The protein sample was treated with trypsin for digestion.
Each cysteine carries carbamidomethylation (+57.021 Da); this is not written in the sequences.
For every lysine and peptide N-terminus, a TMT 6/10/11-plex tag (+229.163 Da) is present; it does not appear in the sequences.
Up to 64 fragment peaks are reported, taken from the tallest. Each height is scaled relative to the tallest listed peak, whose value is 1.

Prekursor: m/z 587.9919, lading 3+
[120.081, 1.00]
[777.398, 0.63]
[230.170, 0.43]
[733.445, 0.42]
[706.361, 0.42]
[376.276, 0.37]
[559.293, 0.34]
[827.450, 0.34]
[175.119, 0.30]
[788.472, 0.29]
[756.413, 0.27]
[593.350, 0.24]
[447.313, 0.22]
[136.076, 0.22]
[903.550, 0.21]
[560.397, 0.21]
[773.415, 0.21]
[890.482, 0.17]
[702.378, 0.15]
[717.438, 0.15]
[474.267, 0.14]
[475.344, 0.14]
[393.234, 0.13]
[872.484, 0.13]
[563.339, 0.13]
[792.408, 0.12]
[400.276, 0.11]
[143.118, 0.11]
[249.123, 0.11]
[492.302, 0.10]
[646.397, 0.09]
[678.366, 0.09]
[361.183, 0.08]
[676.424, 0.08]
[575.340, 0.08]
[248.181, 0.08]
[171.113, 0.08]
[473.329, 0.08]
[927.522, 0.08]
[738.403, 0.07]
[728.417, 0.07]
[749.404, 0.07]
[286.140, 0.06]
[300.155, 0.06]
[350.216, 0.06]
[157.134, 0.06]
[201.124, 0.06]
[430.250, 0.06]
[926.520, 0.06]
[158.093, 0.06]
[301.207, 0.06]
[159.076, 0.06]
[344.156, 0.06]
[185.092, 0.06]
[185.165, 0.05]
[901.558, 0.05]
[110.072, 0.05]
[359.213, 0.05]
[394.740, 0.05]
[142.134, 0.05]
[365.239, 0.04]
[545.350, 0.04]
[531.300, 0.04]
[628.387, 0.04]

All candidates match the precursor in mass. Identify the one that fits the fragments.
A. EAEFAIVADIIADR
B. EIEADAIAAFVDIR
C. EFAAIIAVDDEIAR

Select A (EAEFAIVADIIADR). Count of matched b and y ions: 12 for A, 3 for B and 3 for C.

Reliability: 0.99
Fragment annotation: {"imm(F)": 120.081, "y1-NH3": 158.093, "y1": 175.119, "tag ion": 230.170, "int VAD": 286.140, "int ADI": 300.155, "y3-NH3": 344.156, "b1": 359.213, "y3": 361.183, "b2": 430.250, "y4": 474.267, "a3": 531.300, "b3": 559.293, "a4": 678.366, "y6": 702.378, "b4": 706.361, "a5": 749.404, "y7": 773.415, "b5": 777.398, "y8": 872.484, "b6": 890.482}